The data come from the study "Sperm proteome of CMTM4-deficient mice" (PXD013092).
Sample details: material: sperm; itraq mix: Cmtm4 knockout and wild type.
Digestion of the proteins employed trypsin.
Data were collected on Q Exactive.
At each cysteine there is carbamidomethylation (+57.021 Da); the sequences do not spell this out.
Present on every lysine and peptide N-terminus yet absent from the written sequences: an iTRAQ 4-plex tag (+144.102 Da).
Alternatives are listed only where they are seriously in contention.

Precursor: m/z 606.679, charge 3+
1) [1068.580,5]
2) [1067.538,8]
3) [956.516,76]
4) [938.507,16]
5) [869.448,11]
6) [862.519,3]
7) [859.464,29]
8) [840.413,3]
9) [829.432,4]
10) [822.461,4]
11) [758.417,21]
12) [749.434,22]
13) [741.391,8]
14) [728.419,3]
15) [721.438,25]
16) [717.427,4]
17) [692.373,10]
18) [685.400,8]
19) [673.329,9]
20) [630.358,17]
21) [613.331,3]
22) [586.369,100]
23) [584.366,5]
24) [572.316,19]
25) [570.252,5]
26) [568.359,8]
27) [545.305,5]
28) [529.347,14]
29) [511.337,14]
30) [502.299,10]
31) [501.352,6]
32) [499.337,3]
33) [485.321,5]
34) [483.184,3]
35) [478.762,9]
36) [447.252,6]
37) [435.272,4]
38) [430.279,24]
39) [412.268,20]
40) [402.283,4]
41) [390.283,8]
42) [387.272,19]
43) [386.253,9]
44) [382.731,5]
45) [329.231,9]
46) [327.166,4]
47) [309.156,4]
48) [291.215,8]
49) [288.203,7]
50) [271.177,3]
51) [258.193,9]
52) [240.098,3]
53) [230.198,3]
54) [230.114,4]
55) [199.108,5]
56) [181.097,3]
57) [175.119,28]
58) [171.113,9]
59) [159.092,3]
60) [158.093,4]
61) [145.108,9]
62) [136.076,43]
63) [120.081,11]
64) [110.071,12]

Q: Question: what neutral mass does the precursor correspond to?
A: Take the m/z, subtract 1.00728, multiply what remains by 3, and you get 1817.015 Da.

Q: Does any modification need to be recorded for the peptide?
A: No modification to report.

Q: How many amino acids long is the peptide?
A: Its length is 15 residues.

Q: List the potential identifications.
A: IATVGYLPTQQDVLR
Confidence in the match: 0.99
Other possibilities: none in contention

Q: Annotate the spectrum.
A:
136.08	immonium Y
145.11	whole tag
158.09	y1-NH3
171.11	int. PT-CO
175.12	y1
181.10	int. PT-H2O
199.11	int. PT
230.11	int. TQ
230.20	a1
258.19	b1
271.18	y2-NH3
288.20	y2
309.16	int. PTQ-H2O
327.17	int. PTQ
329.23	b2
387.27	y3
402.28	a3
412.27	b3-H2O
430.28	b3
478.76	y8(2+)
501.35	a4
502.30	y4
511.34	b4-H2O
529.35	b4
568.36	b5-H2O
570.25	int. PTQQD
586.37	b5
613.33	y5-NH3
630.36	y5
721.44	a6
741.39	y6-NH3
749.43	b6
758.42	y6
859.46	y7
862.52	b7
938.51	y8-H2O
956.52	y8

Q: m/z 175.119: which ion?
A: The peak at m/z 175.119 is assigned to y1, which represents the last residue (R), charge 1+.

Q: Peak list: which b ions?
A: b1, b2, b3, b4, b5, b6 and b7.